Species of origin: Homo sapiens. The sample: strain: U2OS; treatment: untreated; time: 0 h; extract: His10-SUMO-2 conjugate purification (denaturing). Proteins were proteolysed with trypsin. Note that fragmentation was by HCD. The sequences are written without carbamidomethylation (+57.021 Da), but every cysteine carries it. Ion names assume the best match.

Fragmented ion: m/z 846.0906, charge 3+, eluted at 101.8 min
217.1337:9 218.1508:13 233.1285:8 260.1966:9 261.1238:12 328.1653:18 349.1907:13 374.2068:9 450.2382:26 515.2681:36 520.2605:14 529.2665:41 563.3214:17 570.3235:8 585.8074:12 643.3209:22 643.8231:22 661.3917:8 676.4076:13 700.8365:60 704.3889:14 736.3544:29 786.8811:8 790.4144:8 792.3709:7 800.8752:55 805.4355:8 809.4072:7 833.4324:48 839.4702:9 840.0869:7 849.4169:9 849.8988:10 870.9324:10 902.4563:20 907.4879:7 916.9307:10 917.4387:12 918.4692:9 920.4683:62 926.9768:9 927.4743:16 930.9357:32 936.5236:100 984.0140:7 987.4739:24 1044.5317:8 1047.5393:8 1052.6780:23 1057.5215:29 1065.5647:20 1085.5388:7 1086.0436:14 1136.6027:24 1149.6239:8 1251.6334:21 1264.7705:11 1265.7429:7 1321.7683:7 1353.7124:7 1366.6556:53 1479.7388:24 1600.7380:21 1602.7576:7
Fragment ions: 218.1508 -> y2 +AK | 349.1907 -> y3 +M | 450.2382 -> y4 +T | 563.3214 -> y5 +L | 676.4076 -> y6 +L | 839.4702 -> y7 +Y | 936.5236 -> y8 +P | 1065.5647 -> y9 +E | 1136.6027 -> y10 +A | 1251.6334 -> y11 +D | 1366.6556 -> y12 +D | 1479.7388 -> y13 +L | 704.3889 -> b5 | 833.4324 -> b6 +E | 920.4683 -> b7 +S | 1057.5215 -> b8 +H | 529.2665 -> b8(2+) | 585.8074 -> b9(2+) +L | 643.3209 -> b10(2+) +D | 700.8365 -> b11(2+) +D | 736.3544 -> b12(2+) +A | 1600.7380 -> b13 +E | 800.8752 -> b13(2+) | 930.9357 -> b15(2+) +PY | 987.4739 -> b16(2+) +L | 902.4563 -> b7-H2O | 520.2605 -> b8-H2O(2+) | 1085.5388 -> b18-H2O(2+) | 805.4355 -> a6 | 840.0869 -> prec-H2O(3+) | 233.1285 -> int(PY-CO) | 261.1238 -> int(PY) | 374.2068 -> int(PYL) | 643.8231 -> b10(2+)+i | 1086.0436 -> b18-H2O(2+)+i
Ranked matches:
1. (+43.01)-MLRFLESHLDDAEPYLLTMAK [0.99]
Mods: carbamylation on the N-terminus
Theoretical neutral mass: 2535.2502 Da
Mass error: -0.1 ppm
Bonds covered: 15 of 20
Source protein: Telomeric repeat-binding factor 2 (TERF2, Q15554)
Protein positions: 263-283
Organism: Homo sapiens